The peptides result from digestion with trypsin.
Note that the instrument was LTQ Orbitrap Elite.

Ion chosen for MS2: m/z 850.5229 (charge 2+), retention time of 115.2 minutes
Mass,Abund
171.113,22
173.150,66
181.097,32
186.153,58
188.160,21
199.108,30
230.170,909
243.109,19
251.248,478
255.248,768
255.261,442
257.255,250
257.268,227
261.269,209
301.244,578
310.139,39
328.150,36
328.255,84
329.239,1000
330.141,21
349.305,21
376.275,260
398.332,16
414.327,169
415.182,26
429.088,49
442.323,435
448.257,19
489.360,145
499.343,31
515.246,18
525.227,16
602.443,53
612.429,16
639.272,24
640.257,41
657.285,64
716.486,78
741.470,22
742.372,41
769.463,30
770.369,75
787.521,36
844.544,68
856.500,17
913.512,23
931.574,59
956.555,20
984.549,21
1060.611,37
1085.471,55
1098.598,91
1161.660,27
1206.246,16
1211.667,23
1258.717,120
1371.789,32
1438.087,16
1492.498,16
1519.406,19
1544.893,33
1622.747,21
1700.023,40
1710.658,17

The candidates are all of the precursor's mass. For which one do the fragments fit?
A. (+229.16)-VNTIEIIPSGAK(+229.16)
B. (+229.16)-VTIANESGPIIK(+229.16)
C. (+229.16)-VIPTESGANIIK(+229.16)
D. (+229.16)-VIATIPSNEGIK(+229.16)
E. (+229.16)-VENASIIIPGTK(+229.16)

Answer: C ((+229.16)-VIPTESGANIIK(+229.16)). Matched b and y ions: 3 for A, 7 for B, 19 for C, 7 for D and 4 for E.

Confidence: 0.99
Ions assigned: y1 = 376.28, y2 = 489.36, y3 = 602.44, y4 = 716.49, y5 = 787.52, y6 = 844.54, y7 = 931.57, y8 = 1060.61, y9 = 1161.66, y10 = 1258.72, y11 = 1371.79, b1 = 329.24, b2 = 442.32, b5 = 769.46, b6 = 856.50, b7 = 913.51, b8 = 984.55, b9 = 1098.60, b10 = 1211.67, a1 = 301.24, a2 = 414.33, a5 = 741.47, a8 = 956.56, prec = 1700.02, PT-CO internal = 171.11, PT-H2O internal = 181.10, PT internal = 199.11, GAN internal = 243.11, PTE-H2O internal = 310.14, PTE internal = 328.15, SGAN internal = 330.14, PTES internal = 415.18, whole tag = 230.17